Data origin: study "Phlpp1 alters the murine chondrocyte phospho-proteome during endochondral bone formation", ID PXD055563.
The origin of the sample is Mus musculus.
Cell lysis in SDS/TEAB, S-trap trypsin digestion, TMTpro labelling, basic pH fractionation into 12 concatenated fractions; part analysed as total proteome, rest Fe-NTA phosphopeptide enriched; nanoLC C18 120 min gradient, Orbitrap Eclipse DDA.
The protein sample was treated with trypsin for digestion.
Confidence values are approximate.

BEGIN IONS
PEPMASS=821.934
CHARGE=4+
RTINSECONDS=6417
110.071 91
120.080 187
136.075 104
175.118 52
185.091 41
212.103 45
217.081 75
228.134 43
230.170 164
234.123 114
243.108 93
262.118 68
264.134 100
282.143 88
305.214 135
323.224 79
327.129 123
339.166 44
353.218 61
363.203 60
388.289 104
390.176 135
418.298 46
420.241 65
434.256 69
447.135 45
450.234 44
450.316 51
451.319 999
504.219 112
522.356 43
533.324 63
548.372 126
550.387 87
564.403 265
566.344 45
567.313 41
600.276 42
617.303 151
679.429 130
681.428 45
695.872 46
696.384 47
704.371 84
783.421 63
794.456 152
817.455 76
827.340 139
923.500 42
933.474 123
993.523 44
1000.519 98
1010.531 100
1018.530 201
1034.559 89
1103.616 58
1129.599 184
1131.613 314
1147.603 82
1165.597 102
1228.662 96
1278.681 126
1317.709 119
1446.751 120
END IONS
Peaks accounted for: 451.32: y1; 564.40: y2; 679.43: y3; 794.46: y4; 923.50: y5; 1010.53: y6; 695.87: y10 2+; 1034.56: y16 2+; 262.12: b2; 390.18: b3; 504.22: b4; 617.30: b5; 600.28: b5-NH3; 234.12: a2; 185.09: int PS; 217.08: int SE; 228.13: int NI; 243.11: int QN; 264.13: int PPS-H2O; 282.14: int PPS; 447.14: int SEDD; 567.31: int PPSATL; 110.07: imm. H; 120.08: imm. F; 305.21: whole tag
Best candidate: NFQNIFPPSATLHLSNIPPSVSEDDLK[+304.2071] (0.90)
PTMs: a TMTpro tag on K27; Calculated mass: 3283.7049 Da; Explained intensity: 48%; From protein: Polypyrimidine tract-binding protein 1 (Ptbp1, P17225); Residues: 469-495; Taxon: Mus musculus; Precursor neutral mass: 3283.707 Da; Stretches of unproven order: N1-F2, F6-T11, L12-I17, P18-V21